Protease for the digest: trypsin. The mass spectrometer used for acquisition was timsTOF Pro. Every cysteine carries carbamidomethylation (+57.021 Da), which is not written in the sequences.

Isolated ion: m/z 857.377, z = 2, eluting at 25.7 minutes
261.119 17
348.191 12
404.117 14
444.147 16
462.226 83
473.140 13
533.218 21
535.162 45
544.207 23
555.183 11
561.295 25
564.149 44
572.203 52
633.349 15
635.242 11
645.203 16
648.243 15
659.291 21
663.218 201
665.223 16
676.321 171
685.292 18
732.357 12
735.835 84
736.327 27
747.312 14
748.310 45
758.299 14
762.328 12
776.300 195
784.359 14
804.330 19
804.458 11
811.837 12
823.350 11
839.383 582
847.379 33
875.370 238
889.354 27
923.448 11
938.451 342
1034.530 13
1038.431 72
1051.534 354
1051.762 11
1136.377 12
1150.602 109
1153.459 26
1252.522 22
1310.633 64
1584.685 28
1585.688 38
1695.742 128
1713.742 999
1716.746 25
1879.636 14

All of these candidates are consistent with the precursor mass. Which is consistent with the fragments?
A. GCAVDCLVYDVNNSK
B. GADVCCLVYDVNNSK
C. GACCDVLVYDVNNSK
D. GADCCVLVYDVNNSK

Which one? D, GADCCVLVYDVNNSK.

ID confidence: 0.99
Annotated peaks:
mz,ion
462.226,y4
561.295,y5 +V
676.321,y6 +D
839.383,y7 +Y
938.451,y8 +V
1051.534,y9 +L
1150.602,y10 +V
1310.633,y11 +C
735.835,y12^2 +C
1585.688,y13 +D
404.117,b4
564.149,b5 +C
663.218,b6 +V
776.300,b7 +L
875.370,b8 +V
1038.431,b9 +Y
1153.459,b10 +D
1252.522,b11 +V
659.291,y6-NH3
645.203,b6-H2O
748.310,a7
847.379,a8
1713.742,prec
533.218,internal-CCVL
535.162,internal-DCCV